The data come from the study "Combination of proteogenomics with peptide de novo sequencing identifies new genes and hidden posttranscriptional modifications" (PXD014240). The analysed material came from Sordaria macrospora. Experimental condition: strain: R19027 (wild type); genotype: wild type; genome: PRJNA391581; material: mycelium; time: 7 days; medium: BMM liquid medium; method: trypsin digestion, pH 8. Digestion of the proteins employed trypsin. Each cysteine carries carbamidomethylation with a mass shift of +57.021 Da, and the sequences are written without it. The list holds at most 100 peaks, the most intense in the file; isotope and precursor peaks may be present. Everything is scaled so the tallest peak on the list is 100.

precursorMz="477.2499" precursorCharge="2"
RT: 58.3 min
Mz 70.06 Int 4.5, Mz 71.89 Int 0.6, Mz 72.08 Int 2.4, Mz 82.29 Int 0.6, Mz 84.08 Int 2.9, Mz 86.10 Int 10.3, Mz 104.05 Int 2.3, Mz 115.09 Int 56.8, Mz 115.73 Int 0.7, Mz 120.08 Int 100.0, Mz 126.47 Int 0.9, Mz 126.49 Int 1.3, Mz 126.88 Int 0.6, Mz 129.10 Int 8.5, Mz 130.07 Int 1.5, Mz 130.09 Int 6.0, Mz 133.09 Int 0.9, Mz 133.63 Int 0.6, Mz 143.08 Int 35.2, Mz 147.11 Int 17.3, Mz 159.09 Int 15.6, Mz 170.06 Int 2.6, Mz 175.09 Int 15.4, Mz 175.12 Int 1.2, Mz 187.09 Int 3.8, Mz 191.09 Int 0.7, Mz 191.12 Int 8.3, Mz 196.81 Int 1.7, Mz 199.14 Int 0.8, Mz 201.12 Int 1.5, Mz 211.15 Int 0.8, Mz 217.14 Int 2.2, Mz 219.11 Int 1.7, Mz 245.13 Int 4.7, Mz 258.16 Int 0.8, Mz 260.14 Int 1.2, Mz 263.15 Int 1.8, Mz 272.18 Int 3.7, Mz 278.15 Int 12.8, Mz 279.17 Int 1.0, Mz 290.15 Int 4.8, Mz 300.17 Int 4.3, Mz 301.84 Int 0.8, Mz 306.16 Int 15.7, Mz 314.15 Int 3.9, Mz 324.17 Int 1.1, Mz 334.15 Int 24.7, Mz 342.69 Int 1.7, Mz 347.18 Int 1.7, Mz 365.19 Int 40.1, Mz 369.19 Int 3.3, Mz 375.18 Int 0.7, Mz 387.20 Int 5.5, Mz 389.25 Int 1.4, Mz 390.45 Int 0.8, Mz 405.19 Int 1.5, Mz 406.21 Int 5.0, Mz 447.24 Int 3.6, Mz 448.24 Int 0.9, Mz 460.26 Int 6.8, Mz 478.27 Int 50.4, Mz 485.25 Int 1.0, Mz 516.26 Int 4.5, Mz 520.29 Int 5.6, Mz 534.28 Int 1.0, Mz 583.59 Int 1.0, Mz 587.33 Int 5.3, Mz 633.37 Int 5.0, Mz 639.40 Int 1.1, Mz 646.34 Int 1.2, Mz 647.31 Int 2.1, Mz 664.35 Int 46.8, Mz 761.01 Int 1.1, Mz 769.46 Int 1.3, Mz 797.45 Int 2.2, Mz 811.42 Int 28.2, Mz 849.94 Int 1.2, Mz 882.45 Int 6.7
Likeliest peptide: AAFWLSMK
Reliability: 99%
Not ruled out: n/a
Modifications: none
Calculated monoisotopic mass: 952.4841 Da
Error: +1.2 ppm
Bond coverage: 6 of 7
From protein: ATP-dependent 6-phosphofructokinase (SMACR_01314, A0A8S8ZWE2)
Protein positions: 802-809
Taxon: Sordaria macrospora
Observed mass: 952.485 Da
Ions assigned: 147.11 y1; 278.15 y2; 365.19 y3; 664.35 y5; 811.42 y6; 406.21 y6²⁺; 882.45 y7; 143.08 b2; 290.15 b3; 129.10 y1-H2O; 130.09 y1-NH3; 260.14 y2-H2O; 347.18 y3-H2O; 460.26 y4-H2O; 646.34 y5-H2O; 324.17 y5-NH3²⁺; 115.09 a2; 191.12 int AF-CO; 201.12 int LS; 219.11 int AF; 272.18 int WL-CO; 300.17 int WL; 306.16 int FW-CO; 334.15 int FW; 369.19 int WLS-H2O; 387.20 int WLS; 405.19 int AFW; 447.24 int FWL; 84.08 Imm-K-NH3; 86.10 Imm-L/I; 104.05 Imm-M; 120.08 Imm-F; 159.09 Imm-W
Looks chimeric with: YRPVAPIIMITR (3+), giving 175.12 y1; 389.25 y3; 520.29 y4; 587.33 b5; 633.37 y5